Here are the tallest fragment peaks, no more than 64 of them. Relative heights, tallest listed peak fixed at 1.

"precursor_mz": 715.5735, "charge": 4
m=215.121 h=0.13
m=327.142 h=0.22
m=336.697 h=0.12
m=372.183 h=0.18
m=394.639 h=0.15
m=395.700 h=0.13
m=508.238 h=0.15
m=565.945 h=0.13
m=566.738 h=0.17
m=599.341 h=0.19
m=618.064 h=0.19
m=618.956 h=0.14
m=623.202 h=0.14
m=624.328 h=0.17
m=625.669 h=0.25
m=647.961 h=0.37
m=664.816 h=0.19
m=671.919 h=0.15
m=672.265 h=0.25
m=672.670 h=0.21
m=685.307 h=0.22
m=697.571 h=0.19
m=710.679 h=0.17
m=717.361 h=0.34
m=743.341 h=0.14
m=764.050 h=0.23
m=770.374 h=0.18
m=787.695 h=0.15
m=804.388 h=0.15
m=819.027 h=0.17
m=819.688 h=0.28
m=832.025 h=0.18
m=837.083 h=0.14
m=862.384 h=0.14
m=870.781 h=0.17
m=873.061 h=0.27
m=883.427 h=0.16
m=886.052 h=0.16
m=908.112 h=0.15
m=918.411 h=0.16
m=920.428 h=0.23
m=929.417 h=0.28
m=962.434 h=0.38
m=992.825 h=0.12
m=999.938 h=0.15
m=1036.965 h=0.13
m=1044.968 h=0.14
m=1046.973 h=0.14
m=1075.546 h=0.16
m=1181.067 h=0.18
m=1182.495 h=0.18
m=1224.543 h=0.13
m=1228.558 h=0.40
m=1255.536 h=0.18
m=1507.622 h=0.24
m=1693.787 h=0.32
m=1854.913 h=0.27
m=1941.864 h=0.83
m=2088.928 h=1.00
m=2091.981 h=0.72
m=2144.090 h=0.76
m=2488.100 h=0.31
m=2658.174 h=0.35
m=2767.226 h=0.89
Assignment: no reliable match
Measured neutral mass: 2858.265 Da

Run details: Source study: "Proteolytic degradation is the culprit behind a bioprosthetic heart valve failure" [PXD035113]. The specimen is from Homo sapiens. Proteins were digested with trypsin. Data acquired on maXis.